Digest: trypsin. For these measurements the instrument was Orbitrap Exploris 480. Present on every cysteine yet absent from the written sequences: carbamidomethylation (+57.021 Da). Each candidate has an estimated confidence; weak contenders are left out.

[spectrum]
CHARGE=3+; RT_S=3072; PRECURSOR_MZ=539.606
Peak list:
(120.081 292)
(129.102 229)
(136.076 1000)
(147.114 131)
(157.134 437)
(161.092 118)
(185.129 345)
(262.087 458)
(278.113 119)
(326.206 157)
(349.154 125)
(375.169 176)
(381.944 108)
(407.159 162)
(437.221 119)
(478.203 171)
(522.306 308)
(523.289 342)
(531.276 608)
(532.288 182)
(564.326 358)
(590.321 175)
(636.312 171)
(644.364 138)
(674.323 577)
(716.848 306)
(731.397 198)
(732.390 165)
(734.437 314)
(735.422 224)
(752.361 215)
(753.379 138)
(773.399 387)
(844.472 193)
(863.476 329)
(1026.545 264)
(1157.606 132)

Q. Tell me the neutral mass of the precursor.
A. Take the m/z, subtract 1.00728, multiply what remains by 3, and you get 1615.796 Da.

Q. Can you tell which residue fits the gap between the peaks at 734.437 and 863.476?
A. The residue matching the gap of 129.039 is glutamate (E), residue mass 129.043.

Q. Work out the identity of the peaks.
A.
ion	m/z
immonium Y	136.076
a2	157.134
y4	564.326
b2	185.129
y7	863.476
y6	734.437
y11²⁺	716.848
immonium F	120.081
y8	1026.545
y1-H2O	129.102
y12²⁺	752.361
internal-YNE	407.159
y1	147.114
internal-AYN	349.154
internal-YN	278.113

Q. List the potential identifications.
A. IAYNEYEAVFNRK (firm, 99%)

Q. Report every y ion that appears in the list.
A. y1, y4, y6, y7, y8, y11 and y12.

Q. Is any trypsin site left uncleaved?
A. Uncut after R12; total 1.

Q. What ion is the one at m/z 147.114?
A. That peak, m/z 147.114, is y1: the last residue (K), charge 1+.